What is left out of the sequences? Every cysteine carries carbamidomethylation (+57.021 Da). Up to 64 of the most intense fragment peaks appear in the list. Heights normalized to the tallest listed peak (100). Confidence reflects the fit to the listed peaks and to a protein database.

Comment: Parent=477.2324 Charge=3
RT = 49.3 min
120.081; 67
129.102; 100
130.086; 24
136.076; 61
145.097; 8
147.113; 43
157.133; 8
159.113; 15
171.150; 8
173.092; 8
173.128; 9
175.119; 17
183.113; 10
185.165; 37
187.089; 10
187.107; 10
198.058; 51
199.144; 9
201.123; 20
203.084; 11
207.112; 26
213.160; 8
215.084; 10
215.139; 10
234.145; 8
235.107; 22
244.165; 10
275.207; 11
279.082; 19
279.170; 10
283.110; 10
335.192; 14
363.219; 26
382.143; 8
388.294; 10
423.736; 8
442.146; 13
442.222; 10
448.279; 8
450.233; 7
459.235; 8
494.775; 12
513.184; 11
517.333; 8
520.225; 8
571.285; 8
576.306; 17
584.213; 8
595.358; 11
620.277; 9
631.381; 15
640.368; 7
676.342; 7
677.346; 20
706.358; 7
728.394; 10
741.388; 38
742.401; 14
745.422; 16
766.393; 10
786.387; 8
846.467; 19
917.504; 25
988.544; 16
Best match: M[Oxidation]MYAATNNELKK
Estimated confidence: 70%
Runners-up: MM[Oxidation]YAATNNELKK (prob. 30%)
These differ only in where the modification sits.
Interpreted peaks (first sequence):
| m/z | ion |
|---|---|
| 147.11 | y1 |
| 275.21 | y2 |
| 388.29 | y3 |
| 517.33 | y4 |
| 631.38 | y5 |
| 745.42 | y6 |
| 846.47 | y7 |
| 423.74 | y7(2+) |
| 917.50 | y8 |
| 988.54 | y9 |
| 494.78 | y9(2+) |
| 576.31 | y10(2+) |
| 279.08 | b2 |
| 442.15 | b3 |
| 513.18 | b4 |
| 584.21 | b5 |
| 129.10 | y1-H2O |
| 130.09 | y1-NH3 |
| 728.39 | y6-NH3 |
| 215.08 | b2-CH4SO |
| 520.23 | b5-CH4SO |
| 136.08 | imm. Y |

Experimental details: Cleavage enzyme: trypsin. Fragment ions were generated by HCD.